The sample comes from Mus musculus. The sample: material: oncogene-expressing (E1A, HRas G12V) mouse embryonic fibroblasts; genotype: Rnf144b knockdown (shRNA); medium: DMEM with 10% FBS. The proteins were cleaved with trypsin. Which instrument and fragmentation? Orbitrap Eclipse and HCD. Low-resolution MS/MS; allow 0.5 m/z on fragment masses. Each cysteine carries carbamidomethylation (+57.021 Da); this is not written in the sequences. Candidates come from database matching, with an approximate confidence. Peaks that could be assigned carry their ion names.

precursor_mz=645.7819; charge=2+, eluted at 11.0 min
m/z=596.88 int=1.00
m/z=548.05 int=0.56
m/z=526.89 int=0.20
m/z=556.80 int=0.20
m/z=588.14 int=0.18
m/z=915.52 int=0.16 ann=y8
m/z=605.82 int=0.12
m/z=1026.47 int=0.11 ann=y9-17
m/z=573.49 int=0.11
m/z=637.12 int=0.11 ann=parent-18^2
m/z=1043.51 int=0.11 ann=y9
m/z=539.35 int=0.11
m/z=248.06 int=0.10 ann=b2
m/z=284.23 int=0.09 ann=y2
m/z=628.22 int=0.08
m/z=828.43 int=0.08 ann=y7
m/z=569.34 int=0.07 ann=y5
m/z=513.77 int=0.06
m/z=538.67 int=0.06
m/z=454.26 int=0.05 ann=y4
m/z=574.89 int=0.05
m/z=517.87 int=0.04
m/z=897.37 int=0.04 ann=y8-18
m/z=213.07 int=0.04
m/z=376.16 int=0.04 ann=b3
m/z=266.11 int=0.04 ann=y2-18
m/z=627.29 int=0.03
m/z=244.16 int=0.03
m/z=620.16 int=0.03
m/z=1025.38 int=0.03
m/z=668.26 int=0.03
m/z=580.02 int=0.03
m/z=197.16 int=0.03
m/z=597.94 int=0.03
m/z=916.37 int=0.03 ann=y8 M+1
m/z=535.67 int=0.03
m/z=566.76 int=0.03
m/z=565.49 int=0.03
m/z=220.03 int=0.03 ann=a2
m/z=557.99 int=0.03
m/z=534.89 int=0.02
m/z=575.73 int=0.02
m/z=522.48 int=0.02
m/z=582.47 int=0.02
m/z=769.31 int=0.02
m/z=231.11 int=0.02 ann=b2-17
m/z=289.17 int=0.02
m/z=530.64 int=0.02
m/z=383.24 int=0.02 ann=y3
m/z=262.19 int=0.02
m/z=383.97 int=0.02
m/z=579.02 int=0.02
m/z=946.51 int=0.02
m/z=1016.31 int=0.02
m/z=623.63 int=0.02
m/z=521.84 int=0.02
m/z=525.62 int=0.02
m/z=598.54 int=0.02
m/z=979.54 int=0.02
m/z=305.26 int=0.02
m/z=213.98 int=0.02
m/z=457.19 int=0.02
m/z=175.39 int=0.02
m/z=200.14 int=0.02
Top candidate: SCQSCVDAVHK
Estimated probability: 0.99
Mods: only the fixed ones; Chemical formula: C50H83N17O19S2; Theoretical neutral mass: 1289.5493 Da; Error: -0.0 ppm; Bond coverage: 7 of 10; Source protein: Copper chaperone for superoxide dismutase (Ccs, Q9WU84); Position in protein: 21-31; Peptide ends: one end was not made by the enzyme